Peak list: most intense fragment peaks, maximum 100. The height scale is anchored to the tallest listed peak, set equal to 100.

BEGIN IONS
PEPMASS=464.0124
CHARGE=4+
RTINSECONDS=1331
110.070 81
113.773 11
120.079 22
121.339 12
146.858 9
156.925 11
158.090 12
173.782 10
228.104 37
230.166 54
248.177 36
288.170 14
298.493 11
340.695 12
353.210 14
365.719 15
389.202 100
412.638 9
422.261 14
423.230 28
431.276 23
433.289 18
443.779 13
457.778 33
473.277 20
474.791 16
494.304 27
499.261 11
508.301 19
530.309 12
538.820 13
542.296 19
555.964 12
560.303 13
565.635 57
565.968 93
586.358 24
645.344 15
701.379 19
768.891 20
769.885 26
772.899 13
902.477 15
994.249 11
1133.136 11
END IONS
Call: [TMT6plex]-RTAATIATHDLQAVR, probability 90%
Formula: C76[13C]4H138N25[15N]O24
Calculated mass: 1852.0482 Da
Mass error: -14.9 ppm
Intensity explained: 30%
Backbone bonds with an ion: 7 of 14
Protein: Leucine-rich repeat-containing protein 47 (Lrrc47, Q505F5)
Residues: 369-383
Organism: Mus musculus
Observed mass: 1852.020 Da
Annotation: 110.070 = imm(H), 158.090 = y1-NH3, 230.166 = intact tag, 365.719 = b5++, 422.261 = b6++, 423.230 = b10+++, 457.778 = b7++, 473.277 = y4, 508.301 = b8++, 586.358 = y5, 701.379 = y6

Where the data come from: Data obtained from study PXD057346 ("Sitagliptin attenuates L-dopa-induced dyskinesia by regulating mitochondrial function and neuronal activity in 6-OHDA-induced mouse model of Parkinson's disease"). Material from Mus musculus was analysed. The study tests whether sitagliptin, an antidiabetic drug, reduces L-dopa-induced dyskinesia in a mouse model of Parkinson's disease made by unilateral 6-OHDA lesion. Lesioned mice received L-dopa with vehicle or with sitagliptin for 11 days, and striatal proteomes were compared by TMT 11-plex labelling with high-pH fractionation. Experimental condition: run type: fraction series; material: striatum; mixed conditions: vehicle + L-dopa and sitagliptin + L-dopa; fraction: fraction 01. Peptides were produced with trypsin as the protease. Instrument = Orbitrap Exploris 240; fragmentation = HCD.